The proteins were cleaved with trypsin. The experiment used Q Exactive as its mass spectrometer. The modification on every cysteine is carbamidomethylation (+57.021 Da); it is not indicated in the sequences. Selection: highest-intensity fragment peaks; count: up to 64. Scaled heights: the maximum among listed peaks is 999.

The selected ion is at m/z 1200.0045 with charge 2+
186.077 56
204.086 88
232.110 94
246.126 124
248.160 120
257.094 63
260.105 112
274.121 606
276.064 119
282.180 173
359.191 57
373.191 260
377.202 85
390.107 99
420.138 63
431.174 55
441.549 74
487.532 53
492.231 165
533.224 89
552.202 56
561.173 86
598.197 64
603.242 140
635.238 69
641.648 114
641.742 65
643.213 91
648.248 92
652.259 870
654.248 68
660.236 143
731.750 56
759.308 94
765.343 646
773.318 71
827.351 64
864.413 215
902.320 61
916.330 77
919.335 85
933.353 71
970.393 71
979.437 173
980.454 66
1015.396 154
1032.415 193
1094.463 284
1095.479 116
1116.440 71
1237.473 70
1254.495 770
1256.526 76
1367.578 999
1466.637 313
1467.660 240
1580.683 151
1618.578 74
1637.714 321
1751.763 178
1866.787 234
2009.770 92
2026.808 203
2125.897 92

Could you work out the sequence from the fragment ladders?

Precursor neutral mass is 2397.994 Da (m/z 1200.0045, charge state 2+).

Starting from water plus a proton (19.018), the y series reads from the C-terminus:
y2 248.160: +229.142 = a gap that fits K + T (order open)
y3 377.202: +129.042 = E
y4 492.231: +115.029 = D
y5 652.259: +160.028 = C(+57.02)
y6 765.343: +113.084 = L/I
y7 864.413: +99.070 = V
y8 979.437: +115.024 = D
y9 1094.463: +115.026 = D
y10 1254.495: +160.032 = C(+57.02)
y11 1367.578: +113.083 = L/I
y12 1466.637: +99.059 = V
y13 1580.683: +114.046 = N
y14 1637.714: +57.031 = G
y15 1751.763: +114.049 = N
y16 1866.787: +115.024 = D
y17 2026.808: +160.021 = C(+57.02)
Gap between the last y ion and the whole peptide (MH+): 372.19 = residues left unassigned

b ions read from the N-terminal end; the starting point is a proton (1.007):
b2 274.121: +273.114 = a gap that fits C(+57.02) + L/I, or S + W (order open)
b3 373.191: +99.070 = V
b4 533.224: +160.033 = C(+57.02)
b5 648.248: +115.024 = D
b 933.353: +285.105 = residues left unassigned
b 1032.415: +99.062 = V

These singly charged ions give only part of the sequence: <273.114>VCDNGNVLCDDVLCDE<229.142>. Leu and Ile weigh the same, so both are written L.

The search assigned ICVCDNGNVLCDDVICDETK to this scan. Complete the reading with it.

273.114 = IC(cam) (calculated 273.115)
229.142 = TK (calculated 229.143)
The whole peptide comes to 2397.991 Da, against 2397.994 measured.

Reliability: 0.99
Peak labels:
232.110: int CV-CO
246.126: a2
248.160: y2
260.105: int CV
274.121: b2
276.064: int CD
359.191: y3-H2O
373.191: b3
377.202: y3
390.107: int CDN
420.138: int CVC
492.231: y4
533.224: b4
635.238: y5-NH3
648.248: b5
652.259: y5
765.343: y6
864.413: y7
916.330: b8-NH3
933.353: b8
979.437: y8
1015.396: b9-NH3
1032.415: b9
1094.463: y9
1237.473: y10-NH3
1254.495: y10
1367.578: y11
1466.637: y12
1580.683: y13
1637.714: y14
1751.763: y15
1866.787: y16
2009.770: y17-NH3
2026.808: y17
2125.897: y18